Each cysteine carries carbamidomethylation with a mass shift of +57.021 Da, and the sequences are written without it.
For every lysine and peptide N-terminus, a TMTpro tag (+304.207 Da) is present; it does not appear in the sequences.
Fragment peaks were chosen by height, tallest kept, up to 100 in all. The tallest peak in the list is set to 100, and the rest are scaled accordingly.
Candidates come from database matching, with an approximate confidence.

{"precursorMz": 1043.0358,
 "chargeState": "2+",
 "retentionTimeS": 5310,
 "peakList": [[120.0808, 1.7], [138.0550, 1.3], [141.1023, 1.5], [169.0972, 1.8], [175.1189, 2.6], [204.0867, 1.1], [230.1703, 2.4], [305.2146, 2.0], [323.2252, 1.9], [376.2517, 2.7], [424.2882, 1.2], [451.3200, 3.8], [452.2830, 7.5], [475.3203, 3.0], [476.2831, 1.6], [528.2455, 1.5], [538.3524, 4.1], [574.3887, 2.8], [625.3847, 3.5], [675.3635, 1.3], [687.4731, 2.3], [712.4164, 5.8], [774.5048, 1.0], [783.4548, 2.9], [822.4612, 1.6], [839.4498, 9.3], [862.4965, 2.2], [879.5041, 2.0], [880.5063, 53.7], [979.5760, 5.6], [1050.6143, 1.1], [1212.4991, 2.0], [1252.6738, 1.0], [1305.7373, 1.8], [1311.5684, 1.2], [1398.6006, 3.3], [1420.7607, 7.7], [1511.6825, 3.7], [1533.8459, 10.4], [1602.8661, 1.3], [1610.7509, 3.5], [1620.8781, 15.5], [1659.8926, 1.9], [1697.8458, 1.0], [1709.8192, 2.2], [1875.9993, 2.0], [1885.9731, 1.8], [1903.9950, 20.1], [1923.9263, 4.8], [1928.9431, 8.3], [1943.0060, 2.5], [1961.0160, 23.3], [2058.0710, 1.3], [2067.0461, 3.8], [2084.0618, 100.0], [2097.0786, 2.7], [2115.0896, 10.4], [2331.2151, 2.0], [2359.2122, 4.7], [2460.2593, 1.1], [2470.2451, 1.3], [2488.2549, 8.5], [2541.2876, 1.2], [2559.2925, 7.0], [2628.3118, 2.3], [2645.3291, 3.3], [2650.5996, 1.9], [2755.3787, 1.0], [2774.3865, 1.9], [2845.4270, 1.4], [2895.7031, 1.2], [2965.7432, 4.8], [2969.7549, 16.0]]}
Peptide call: AVVLSVCSQMLSESDR
Confidence in the match: 0.90
Modifications: only the fixed ones
Bonds covered: 7 of 15
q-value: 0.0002
Protein match: Regulator of MON1-CCZ1 complex (Rmc1, Q5PPI8)
Location: 388-403
Organism: Rattus norvegicus
Precursor neutral mass: 2084.057 Da
Fragment annotation: 175.1189 (y1), 305.2146 (cleaved tag), 376.2517 (b1), 475.3203 (b2), 574.3887 (b3), 687.4731 (b4), 774.5048 (b5), 1212.4991 (y10), 1311.5684 (y11), 1398.6006 (y12), 1511.6825 (y13), 1610.7509 (y14), 1709.8192 (y15)

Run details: The sample was prepared from Rattus norvegicus. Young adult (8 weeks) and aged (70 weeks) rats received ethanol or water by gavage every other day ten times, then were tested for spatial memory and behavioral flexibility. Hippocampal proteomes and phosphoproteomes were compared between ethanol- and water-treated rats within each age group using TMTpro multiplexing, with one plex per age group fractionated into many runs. Recorded for this sample: material: hippocampus; time: young adult (8 weeks old at start); tmt mix: ethanol gavage and water gavage rats; fraction: 7. The peptides come from proteins digested with trypsin. Mass spectrometer: Q Exactive HF.